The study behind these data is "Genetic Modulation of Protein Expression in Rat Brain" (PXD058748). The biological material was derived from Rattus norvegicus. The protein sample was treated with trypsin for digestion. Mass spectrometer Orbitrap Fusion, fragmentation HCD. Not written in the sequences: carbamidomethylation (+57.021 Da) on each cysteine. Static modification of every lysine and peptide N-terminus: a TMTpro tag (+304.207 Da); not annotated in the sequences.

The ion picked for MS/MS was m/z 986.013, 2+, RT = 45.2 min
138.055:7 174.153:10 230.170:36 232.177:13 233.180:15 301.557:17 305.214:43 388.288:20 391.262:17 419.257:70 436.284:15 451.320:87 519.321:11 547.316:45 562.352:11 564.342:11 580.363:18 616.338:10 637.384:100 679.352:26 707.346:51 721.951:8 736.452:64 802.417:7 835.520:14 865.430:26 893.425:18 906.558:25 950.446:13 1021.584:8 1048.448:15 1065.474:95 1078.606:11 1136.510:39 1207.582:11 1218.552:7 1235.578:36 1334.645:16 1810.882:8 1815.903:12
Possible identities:
#1 NQCWGDAVVGEK: secure
Modified residues: only the fixed ones
Formula: C73[13C]14H137N19[15N]4O26S
Theoretical neutral mass: 1970.0177 Da
Backbone bonds with an ion: 11 of 11
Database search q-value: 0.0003
Protein's organism: Rattus norvegicus
Residues whose order the peaks leave open: none
Ion assignments:
  305.21 whole tag
  391.26 a1
  419.26 b1
  451.32 y1
  519.32 a2
  547.32 b2
  562.35 y2-H2O
  580.36 y2
  637.38 y3
  679.35 a3
  707.35 b3
  736.45 y4
  835.52 y5
  865.43 a4
  893.43 b4
  906.56 y6
  950.45 b5
  1021.58 y7
  1048.45 b6-NH3
  1065.47 b6
  1078.61 y8
  1136.51 b7
  1207.58 a8
  1218.55 b8-NH3
  1235.58 b8
  1334.65 b9